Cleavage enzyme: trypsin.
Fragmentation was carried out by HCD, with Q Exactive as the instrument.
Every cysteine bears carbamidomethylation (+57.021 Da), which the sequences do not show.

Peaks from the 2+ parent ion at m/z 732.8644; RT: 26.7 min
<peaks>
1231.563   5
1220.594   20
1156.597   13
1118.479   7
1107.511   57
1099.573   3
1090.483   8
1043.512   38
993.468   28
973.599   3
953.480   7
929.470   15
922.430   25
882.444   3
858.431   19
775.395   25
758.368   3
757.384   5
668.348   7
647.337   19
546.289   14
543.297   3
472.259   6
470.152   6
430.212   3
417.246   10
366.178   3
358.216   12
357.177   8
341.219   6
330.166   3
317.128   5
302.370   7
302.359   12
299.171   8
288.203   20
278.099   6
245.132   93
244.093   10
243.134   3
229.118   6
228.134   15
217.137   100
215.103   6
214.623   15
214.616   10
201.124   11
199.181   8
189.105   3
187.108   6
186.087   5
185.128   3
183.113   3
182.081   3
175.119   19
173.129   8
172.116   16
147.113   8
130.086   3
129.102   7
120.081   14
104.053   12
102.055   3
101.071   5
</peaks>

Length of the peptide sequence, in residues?
Number of residues: 12.

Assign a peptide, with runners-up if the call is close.
MLINAM(ox)QTEEIR
Confidence: very strong, 99%

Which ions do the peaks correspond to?
ion	m/z
imm Q	101.071
imm E	102.055
imm M	104.053
y1	175.119
int. NA	186.087
a2	217.137
int. IN	228.134
int. EI	243.134
b2	245.132
y2	288.203
int. INA	299.171
int. LIN	341.219
b3	358.216
y3	417.246
b4	472.259
b5	543.297
y4	546.289
y5	647.337
y6-18	757.384
y6-17	758.368
y6	775.395
y7-64	858.431
y7	922.430
y8-64	929.470
y8	993.468
y9-64	1043.512
y9-17	1090.483
y9	1107.511
y10-64	1156.597
y10	1220.594